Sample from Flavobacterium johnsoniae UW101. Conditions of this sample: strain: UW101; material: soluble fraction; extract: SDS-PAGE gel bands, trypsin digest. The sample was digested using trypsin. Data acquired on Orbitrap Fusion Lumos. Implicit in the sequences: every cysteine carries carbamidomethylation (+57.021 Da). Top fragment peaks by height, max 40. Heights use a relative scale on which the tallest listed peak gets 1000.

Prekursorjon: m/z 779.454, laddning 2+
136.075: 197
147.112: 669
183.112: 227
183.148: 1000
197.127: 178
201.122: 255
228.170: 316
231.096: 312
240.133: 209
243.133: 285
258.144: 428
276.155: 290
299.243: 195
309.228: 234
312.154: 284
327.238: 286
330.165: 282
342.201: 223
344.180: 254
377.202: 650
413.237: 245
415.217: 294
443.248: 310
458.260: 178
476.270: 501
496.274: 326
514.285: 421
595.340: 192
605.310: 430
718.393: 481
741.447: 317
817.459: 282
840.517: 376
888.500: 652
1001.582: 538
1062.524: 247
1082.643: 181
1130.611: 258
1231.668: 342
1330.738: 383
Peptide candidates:
1. KVVTELAVLEVTEK (99%)
Chemical formula: C70H124N16O23; Matched intensity: 78%; Bond coverage: 11 of 13; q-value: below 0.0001; Protein: Butyryl-CoA:acetate CoA transferase (Fjoh_0887, A5FLJ6); Precursor neutral mass: 1556.893 Da; Order not shown by the fragments: K1-V2, T4-E5
Fragment matches:
136.075: 197 ?
147.112: 669 y1
183.112: 227 VT-H2O internal
183.148: 1000 ?
197.127: 178 ?
201.122: 255 VT internal
228.170: 316 b2
231.096: 312 TE internal
240.133: 209 ?
243.133: 285 EL internal
258.144: 428 y2-H2O
276.155: 290 y2
299.243: 195 a3
309.228: 234 b3-H2O
312.154: 284 VTE-H2O internal
327.238: 286 b3
330.165: 282 VTE internal
342.201: 223 VLE internal
344.180: 254 TEL internal
377.202: 650 y3
413.237: 245 ELAV internal
415.217: 294 TELA internal
443.248: 310 VTEL internal
458.260: 178 y4-H2O
476.270: 501 y4
496.274: 326 ?
514.285: 421 ?
595.340: 192 ?
605.310: 430 y5
718.393: 481 y6
741.447: 317 b7
817.459: 282 y7
840.517: 376 b8
888.500: 652 y8
1001.582: 538 y9
1062.524: 247 ?
1082.643: 181 b10
1130.611: 258 ?
1231.668: 342 y11
1330.738: 383 y12